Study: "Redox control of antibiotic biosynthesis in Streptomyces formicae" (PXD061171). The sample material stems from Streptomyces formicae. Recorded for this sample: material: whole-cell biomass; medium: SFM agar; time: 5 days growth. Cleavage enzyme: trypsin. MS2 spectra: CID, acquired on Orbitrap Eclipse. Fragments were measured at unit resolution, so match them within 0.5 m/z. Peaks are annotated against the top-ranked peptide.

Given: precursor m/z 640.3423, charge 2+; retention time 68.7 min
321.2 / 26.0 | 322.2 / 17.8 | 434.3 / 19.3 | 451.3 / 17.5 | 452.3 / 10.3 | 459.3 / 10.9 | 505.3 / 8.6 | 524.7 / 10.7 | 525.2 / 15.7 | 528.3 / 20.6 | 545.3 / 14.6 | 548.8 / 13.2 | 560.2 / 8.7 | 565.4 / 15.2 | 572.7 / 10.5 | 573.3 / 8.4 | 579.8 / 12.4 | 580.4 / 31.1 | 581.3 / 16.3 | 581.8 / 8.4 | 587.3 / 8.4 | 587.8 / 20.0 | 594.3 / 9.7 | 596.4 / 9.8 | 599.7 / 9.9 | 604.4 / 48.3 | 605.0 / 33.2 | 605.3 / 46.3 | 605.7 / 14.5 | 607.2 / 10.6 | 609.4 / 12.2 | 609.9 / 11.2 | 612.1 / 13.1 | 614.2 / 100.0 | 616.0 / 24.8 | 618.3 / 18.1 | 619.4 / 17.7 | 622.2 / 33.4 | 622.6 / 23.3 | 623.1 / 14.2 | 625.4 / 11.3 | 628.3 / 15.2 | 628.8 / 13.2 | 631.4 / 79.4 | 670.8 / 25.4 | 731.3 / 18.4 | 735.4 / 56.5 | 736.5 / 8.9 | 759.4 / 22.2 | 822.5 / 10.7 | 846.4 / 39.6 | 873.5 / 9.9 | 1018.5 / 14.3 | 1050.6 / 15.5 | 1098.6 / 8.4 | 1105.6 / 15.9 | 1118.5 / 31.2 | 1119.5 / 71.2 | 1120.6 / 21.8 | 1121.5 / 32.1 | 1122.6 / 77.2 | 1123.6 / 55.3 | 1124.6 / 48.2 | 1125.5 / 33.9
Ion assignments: y4 at 545.3, y7 +AVM at 846.4, b1 +[TMTpro]-E at 434.3, b2 +A at 505.3, b3 +V at 604.4, b4 +M at 735.4, b6 +PW at 1018.5, b7 +S at 1105.6, y4-NH3 at 528.3, precursor-H2O++ at 631.4, b4 isotope at 736.5
Best candidate: [TMTpro]-EAVMPWSR
Estimated probability: 99%
Precursor error: -1.2 ppm
Backbone bonds with an ion: 6 of 7
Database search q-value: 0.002
Taxon: Streptomyces formicae
Neutral mass: 1278.670 Da
Order not fixed by the main ion series: P5-W6